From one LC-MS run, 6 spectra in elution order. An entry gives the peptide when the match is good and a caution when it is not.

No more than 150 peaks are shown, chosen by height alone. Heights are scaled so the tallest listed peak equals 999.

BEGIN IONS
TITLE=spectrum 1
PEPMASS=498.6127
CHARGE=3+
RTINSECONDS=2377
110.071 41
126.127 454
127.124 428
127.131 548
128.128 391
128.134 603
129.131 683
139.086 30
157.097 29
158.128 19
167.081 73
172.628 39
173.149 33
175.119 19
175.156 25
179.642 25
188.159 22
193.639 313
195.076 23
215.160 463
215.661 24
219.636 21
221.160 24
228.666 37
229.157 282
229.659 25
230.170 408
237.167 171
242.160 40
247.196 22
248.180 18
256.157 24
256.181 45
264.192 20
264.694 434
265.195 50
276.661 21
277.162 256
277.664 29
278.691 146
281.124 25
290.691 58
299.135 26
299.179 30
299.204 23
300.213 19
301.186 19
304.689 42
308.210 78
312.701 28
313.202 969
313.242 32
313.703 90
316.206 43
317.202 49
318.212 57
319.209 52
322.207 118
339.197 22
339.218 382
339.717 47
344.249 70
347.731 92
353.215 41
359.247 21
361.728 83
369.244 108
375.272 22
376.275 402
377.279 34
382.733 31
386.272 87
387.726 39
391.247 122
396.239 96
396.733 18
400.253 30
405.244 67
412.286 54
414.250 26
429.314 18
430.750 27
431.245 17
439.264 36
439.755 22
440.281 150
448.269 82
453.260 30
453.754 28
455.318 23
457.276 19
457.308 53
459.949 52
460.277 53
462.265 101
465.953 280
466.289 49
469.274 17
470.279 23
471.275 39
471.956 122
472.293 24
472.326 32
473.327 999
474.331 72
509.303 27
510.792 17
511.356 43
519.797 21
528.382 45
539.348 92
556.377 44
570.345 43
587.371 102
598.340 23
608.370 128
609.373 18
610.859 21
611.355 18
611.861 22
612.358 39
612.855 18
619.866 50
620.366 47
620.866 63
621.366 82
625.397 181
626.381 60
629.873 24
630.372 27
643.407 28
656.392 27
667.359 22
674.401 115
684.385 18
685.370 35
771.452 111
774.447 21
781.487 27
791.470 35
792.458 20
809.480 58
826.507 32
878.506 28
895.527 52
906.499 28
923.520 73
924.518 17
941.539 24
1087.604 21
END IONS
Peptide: (+229.16)-RAVS(+79.97)PSNPK(+229.16)
Reliability: 99%
Residues whose order the peaks leave open: none
Fragment ions: y1 at 376.275; y2 at 473.327; y2(2+) at 237.167; y3 at 587.371; y4 at 674.401; y5 at 771.452; b1 at 386.272; b1(2+) at 193.639; b2 at 457.308; b2(2+) at 229.157; b3 at 556.377; b3(2+) at 278.691; y1-17 at 359.247; y2-18 at 455.318; y3-17 at 570.345; y4-18 at 656.392; y7-98(2+) at 470.279; b2-17 at 440.281; b3-17 at 539.348; b4-98 at 625.397; b4-98(2+) at 313.202; b5-98(2+) at 361.728; b6-98 at 809.480; b6-98(2+) at 405.244; b7-98 at 923.520; b7-98(2+) at 462.265; b8-98(2+) at 510.792; a2 at 429.314; a3 at 528.382; prec-98(3+) at 465.953; int PSN-18 at 281.124; int PSN at 299.135; cleaved tag at 230.170; tag reporter at 126.127; tag reporter at 127.124; tag reporter at 127.131; tag reporter at 128.128; tag reporter at 128.134; tag reporter at 129.131; b2(2+)+i at 229.659; b4-98(2+)+i at 313.703; y1+i at 377.279; prec-98(3+)+i at 466.289; y2+i at 474.331; b7-98+i at 924.518

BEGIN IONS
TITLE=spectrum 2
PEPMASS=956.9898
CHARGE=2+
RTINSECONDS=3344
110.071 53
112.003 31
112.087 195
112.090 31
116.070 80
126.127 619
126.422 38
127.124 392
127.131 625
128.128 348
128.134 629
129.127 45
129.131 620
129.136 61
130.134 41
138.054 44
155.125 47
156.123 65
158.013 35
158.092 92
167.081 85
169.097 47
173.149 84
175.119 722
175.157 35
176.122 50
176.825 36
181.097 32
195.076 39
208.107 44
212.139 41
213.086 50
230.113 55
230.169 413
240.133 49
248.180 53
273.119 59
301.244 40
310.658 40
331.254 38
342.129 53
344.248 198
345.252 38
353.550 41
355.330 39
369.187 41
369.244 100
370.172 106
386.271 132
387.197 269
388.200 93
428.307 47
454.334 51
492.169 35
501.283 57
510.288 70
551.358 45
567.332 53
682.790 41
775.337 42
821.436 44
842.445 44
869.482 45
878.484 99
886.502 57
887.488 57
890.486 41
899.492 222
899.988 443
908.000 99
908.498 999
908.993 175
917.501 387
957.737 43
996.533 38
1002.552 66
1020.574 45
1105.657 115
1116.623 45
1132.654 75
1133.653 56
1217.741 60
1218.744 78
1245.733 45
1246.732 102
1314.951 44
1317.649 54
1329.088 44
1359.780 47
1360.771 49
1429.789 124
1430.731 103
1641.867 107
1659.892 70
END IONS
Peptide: (+229.16)-RLSSSSATLLNS(+79.97)PDR
Reliability: 99%
Residues whose order the peaks leave open: L2-T8, P13-D14
Fragment ions: y1 at 175.119; y3 at 387.197; b1 at 386.271; b8(2+) at 510.288; b9 at 1132.654; b10 at 1245.733; b11 at 1359.780; y1-17 at 158.092; y2-17 at 273.119; y3-18 at 369.187; y3-17 at 370.172; b8-18(2+) at 501.283; a10 at 1217.741; prec-98(2+) at 908.000; imm(R-17) at 112.087; cleaved tag at 230.169; tag reporter at 126.127; tag reporter at 127.124; tag reporter at 127.131; tag reporter at 128.128; tag reporter at 128.134; tag reporter at 129.127; tag reporter at 129.131; tag reporter at 129.136; tag reporter at 130.134; y1+i at 176.122; y3+i at 388.200; b9+i at 1133.653; a10+i at 1218.744

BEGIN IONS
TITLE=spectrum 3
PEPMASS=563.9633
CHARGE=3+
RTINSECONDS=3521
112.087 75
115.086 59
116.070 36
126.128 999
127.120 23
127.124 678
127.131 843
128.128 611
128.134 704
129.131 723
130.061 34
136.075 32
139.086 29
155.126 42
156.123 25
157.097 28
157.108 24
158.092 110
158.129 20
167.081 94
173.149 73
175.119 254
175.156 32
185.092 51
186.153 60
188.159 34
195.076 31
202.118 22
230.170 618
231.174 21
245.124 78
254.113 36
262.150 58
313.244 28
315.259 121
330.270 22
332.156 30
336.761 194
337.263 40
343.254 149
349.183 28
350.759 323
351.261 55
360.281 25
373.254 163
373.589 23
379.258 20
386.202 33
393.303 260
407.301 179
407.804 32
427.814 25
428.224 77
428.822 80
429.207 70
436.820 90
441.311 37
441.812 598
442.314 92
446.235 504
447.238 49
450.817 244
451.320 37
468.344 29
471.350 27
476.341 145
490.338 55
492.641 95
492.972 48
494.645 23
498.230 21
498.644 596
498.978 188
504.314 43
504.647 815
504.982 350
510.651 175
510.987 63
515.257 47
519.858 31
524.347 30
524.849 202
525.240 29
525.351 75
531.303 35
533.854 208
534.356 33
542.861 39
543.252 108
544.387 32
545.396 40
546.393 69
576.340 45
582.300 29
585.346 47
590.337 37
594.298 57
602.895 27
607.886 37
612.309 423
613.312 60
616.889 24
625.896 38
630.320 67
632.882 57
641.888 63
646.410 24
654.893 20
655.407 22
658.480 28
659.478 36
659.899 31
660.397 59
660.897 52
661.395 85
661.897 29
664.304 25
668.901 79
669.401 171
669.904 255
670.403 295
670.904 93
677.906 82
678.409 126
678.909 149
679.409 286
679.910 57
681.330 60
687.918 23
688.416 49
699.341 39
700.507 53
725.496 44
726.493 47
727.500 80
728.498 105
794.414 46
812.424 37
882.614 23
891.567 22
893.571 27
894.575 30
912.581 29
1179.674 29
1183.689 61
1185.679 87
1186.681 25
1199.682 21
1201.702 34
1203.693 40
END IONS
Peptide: (+229.16)-LK(+229.16)LS(+79.97)PS(+79.97)PSSR
Reliability: 99%
Residues whose order the peaks leave open: S4-S6
Fragment ions: y1 at 175.119; y2 at 262.150; y3 at 349.183; y4 at 446.235; b1 at 343.254; b2 at 700.507; b2(2+) at 350.759; b3(2+) at 407.301; y1-18 at 157.108; y1-17 at 158.092; y2-17 at 245.124; y3-17 at 332.156; y4-18 at 428.224; y4-17 at 429.207; y5-98 at 515.257; y6-98 at 612.309; b4-98 at 882.614; b4-98(2+) at 441.812; b5-98(2+) at 490.338; a1 at 315.259; prec-98(3+) at 531.303; imm(R-17) at 112.087; cleaved tag at 230.170; tag reporter at 126.128; tag reporter at 127.120; tag reporter at 127.124; tag reporter at 127.131; tag reporter at 128.128; tag reporter at 128.134; tag reporter at 129.131; cleaved tag+i at 231.174; b2(2+)+i at 351.261; b3(2+)+i at 407.804; b4-98(2+)+i at 442.314; y4+i at 447.238; y6-98+i at 613.312

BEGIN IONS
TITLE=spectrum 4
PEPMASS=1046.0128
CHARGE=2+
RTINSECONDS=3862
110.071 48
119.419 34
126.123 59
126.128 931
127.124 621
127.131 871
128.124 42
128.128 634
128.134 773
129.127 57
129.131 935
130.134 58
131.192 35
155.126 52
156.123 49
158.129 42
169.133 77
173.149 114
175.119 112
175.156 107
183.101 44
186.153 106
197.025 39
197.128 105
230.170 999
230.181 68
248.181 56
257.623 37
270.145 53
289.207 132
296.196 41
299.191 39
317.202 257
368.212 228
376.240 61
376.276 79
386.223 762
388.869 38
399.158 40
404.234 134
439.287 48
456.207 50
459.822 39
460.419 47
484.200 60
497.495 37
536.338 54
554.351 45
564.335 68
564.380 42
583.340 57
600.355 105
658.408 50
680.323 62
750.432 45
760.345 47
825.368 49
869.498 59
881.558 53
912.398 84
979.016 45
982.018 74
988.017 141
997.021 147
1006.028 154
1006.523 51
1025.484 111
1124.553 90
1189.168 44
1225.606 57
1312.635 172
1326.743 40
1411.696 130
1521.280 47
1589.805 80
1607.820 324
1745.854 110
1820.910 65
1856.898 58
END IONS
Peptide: (+229.16)-SS(+79.97)PVVSTVLSGSSGSSSTR
Reliability: 98%
Residues whose order the peaks leave open: P3-V4, G11-T18
Fragment ions: y1 at 175.119; y9 at 825.368; y10 at 912.398; y11 at 1025.484; y12 at 1124.553; y13 at 1225.606; y14 at 1312.635; y15 at 1411.696; y17 at 1607.820; b1 at 317.202; b2 at 484.200; b4 at 680.323; y17-18 at 1589.805; b2-98 at 386.223; b7-98 at 869.498; a1 at 289.207; a2 at 456.207; prec-98(2+) at 997.021; int PVV at 296.196; int PVVSTV at 583.340; cleaved tag at 230.170; tag reporter at 126.123; tag reporter at 126.128; tag reporter at 127.124; tag reporter at 127.131; tag reporter at 128.124; tag reporter at 128.128; tag reporter at 128.134; tag reporter at 129.127; tag reporter at 129.131; tag reporter at 130.134

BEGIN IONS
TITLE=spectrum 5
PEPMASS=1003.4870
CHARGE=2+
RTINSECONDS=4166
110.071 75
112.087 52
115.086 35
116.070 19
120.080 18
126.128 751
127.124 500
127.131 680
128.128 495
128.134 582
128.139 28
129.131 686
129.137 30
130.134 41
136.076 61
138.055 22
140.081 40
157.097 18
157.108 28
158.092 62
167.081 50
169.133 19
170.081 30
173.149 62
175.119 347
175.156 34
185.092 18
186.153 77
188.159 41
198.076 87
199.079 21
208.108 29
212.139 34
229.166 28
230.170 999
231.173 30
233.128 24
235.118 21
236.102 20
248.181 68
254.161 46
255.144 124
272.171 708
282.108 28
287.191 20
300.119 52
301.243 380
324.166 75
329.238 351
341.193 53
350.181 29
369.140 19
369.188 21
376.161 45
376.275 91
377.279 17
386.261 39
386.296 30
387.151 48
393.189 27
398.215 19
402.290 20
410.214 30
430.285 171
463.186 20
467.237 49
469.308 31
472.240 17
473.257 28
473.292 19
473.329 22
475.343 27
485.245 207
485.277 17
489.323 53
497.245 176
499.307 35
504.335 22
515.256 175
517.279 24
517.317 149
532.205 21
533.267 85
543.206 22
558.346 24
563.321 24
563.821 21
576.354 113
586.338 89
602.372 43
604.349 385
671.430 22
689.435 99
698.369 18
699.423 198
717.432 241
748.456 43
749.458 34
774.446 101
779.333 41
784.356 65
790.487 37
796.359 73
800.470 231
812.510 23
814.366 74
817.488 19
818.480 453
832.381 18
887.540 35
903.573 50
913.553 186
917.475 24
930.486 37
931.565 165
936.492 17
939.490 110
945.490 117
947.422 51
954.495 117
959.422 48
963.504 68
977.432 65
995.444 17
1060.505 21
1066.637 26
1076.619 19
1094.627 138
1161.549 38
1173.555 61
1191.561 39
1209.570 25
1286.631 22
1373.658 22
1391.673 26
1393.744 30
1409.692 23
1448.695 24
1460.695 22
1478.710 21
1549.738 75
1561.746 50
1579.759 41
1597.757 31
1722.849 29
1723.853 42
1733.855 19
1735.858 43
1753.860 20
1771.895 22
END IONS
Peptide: (+229.16)-VTSSITIYPSDSSS(+79.97)PR
Reliability: 95%
Residues whose order the peaks leave open: P9-D11, S12-S14
Fragment ions: y1 at 175.119; y2 at 272.171; b1 at 329.238; b2 at 430.285; b3 at 517.317; b4 at 604.349; b5 at 717.432; b6 at 818.480; b7 at 931.565; b8 at 1094.627; b11 at 1393.744; y1-18 at 157.108; y1-17 at 158.092; y2-18 at 254.161; y2-17 at 255.144; y3-98 at 341.193; y5-98 at 515.256; y8-98 at 814.366; y9-98 at 977.432; y11-98 at 1191.561; y13-98 at 1391.673; y14-98 at 1478.710; y15-98 at 1579.759; b3-18 at 499.307; b4-18 at 586.338; b5-18 at 699.423; b6-18 at 800.470; b7-18 at 913.553; b8-18 at 1076.619; a1 at 301.243; a2 at 402.290; a3 at 489.323; a4 at 576.354; a5 at 689.435; a6 at 790.487; a7 at 903.573; a8 at 1066.637; prec-98(2+) at 954.495; int PS-28 at 157.097; int PS-18 at 167.081; int PS at 185.092; int PSD-18 at 282.108; int PSD at 300.119; int PSDS at 387.151; imm(R-17) at 112.087; imm(Y) at 136.076; cleaved tag at 230.170; tag reporter at 126.128; tag reporter at 127.124; tag reporter at 127.131; tag reporter at 128.128; tag reporter at 128.134; tag reporter at 128.139; tag reporter at 129.131; tag reporter at 129.137; tag reporter at 130.134; cleaved tag+i at 231.173

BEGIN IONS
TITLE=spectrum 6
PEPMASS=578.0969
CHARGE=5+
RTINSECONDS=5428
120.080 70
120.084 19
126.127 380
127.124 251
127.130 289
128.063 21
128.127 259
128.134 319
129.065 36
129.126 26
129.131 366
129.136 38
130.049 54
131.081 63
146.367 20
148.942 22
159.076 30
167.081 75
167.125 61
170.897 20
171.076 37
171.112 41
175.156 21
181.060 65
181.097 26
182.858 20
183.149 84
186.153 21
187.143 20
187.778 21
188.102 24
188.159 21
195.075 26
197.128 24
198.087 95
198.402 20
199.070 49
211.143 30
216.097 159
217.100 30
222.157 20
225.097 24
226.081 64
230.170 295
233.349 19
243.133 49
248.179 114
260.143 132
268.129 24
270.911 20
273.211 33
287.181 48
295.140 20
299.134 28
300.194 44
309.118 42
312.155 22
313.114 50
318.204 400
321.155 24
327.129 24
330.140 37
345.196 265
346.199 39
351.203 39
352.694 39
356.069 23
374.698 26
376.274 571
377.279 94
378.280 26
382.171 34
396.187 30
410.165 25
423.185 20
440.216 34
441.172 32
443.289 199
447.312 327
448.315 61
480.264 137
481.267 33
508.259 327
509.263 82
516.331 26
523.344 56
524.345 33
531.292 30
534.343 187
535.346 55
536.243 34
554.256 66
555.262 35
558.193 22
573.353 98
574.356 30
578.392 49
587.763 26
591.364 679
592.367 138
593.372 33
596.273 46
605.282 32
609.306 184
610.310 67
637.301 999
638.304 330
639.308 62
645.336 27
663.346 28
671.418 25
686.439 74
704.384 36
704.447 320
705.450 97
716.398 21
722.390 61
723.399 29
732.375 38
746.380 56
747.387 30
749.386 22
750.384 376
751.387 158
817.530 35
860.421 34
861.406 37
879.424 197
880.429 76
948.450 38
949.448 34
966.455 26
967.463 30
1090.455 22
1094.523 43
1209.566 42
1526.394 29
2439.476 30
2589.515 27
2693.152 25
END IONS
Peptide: (+229.16)-DYEIESQNPLAS(+79.97)PTNTLLGSAK(+229.16)
Reliability: 80%
Also possible: (+229.16)-DYEIESQNPLASPTNT(+79.97)LLGSAK(+229.16) (confidence 10%); (+229.16)-DYEIESQNPLASPT(+79.97)NTLLGSAK(+229.16) (confidence 10%)
Fragment ions for the first candidate: y1 at 376.274; y2 at 447.312; y3 at 534.343; y4 at 591.364; y5 at 704.447; y6 at 817.530; b1 at 345.196; b2 at 508.259; b3 at 637.301; b4 at 750.384; b5 at 879.424; b6 at 966.455; b7 at 1094.523; y3-18 at 516.331; y4-18 at 573.353; y4-18(2+) at 287.181; y5-18 at 686.439; b4-18 at 732.375; b6-18 at 948.450; a2 at 480.264; a3 at 609.306; a4 at 722.390; int SA-28 at 131.081; int SA at 159.076; int LG at 171.112; int PL-28 at 183.149; int SQ-28 at 188.102; int SQ-18 at 198.087; int PL at 211.143; int SQ at 216.097; int EI at 243.133; int SQN at 330.140; cleaved tag at 230.170; tag reporter at 126.127; tag reporter at 127.124; tag reporter at 127.130; tag reporter at 128.127; tag reporter at 128.134; tag reporter at 129.126; tag reporter at 129.131; tag reporter at 129.136; int SQ+i at 217.100; b1+i at 346.199; y1+i at 377.279; y1+2i at 378.280; y2+i at 448.315; a2+i at 481.267; b2+i at 509.263; y3+i at 535.346; y4-18+i at 574.356; y4+i at 592.367; y4+2i at 593.372; a3+i at 610.310; b3+i at 638.304; b3+2i at 639.308; y5+i at 705.450; a4+i at 723.399; b4+i at 751.387; b5+i at 880.429; b6-18+i at 949.448; b6+i at 967.463

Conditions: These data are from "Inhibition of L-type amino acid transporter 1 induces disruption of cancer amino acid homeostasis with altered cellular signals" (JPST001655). Species of origin: Homo sapiens. Sample details: material: biliary tract cancer cells; strain: KKU-100; time: 15 min; extract: Fe(III)-IMAC phosphopeptide enrichment. Digestion of the proteins employed trypsin. Data acquired on Q Exactive.